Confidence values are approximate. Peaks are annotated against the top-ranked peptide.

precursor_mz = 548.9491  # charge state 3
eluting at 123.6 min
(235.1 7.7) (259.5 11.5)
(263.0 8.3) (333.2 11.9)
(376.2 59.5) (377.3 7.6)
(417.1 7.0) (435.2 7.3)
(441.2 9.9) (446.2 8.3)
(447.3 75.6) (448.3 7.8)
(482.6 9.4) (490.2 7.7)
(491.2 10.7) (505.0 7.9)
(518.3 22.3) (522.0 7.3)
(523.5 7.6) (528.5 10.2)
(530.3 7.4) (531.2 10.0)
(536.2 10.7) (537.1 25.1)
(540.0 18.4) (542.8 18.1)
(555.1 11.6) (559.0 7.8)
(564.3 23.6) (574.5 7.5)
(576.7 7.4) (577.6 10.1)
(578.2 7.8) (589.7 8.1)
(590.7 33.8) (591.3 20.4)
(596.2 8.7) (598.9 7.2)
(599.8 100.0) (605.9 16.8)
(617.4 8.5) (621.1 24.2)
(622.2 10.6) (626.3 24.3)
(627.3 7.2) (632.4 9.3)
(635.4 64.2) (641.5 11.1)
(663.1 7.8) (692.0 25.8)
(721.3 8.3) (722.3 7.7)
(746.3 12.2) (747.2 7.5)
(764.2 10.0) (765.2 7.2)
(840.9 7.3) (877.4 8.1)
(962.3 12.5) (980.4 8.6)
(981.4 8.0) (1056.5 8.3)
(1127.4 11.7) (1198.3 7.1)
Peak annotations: a2 = 235.1, b2 = 263.0, y4^2+ = 333.2, y1 = 376.2, y1 M+1 = 377.3, b4 = 435.2, y6^2+ = 441.2, y2 = 447.3, y2 M+1 = 448.3, b9^2+ = 491.2, y3 = 518.3, b5 = 536.2, b10^2+ = 564.3, b11-18^2+ = 590.7, b11^2+ = 599.8, y9^2+ = 605.9, b12-18^2+ = 626.3, y10-18^2+ = 632.4, b12^2+ = 635.4, y10^2+ = 641.5, y11^2+ = 692.0, b7-18 = 746.3, b7-18 M+1 = 747.2, b7 = 764.2, b9 = 980.4, b10 = 1127.4
What it could be:
* DFTATDLSEFAAK[TMT6plex], probability 99%
Monoisotopic mass: 1643.8246 Da
Error: +0.6 ppm
Explained intensity: 61%
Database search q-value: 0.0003
Protein: 3-ketoacyl-CoA thiolase, mitochondrial (ACAA2, P42765)
Location: 26-38
Taxon: Homo sapiens
Neutral mass: 1643.825 Da
Residues whose order the peaks leave open: D1-F2, D6-L7, S8-E9

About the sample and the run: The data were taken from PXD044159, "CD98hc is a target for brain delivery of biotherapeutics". Material from Homo sapiens was analysed. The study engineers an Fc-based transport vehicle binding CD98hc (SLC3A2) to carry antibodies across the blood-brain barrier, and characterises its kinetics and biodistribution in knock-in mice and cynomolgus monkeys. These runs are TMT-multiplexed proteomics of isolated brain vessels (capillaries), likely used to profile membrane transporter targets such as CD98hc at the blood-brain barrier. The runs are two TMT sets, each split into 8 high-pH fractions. The protease used was trypsin. Data were collected with CID fragmentation on Orbitrap Fusion. Fragment masses are of low resolution, good to about 0.5 m/z.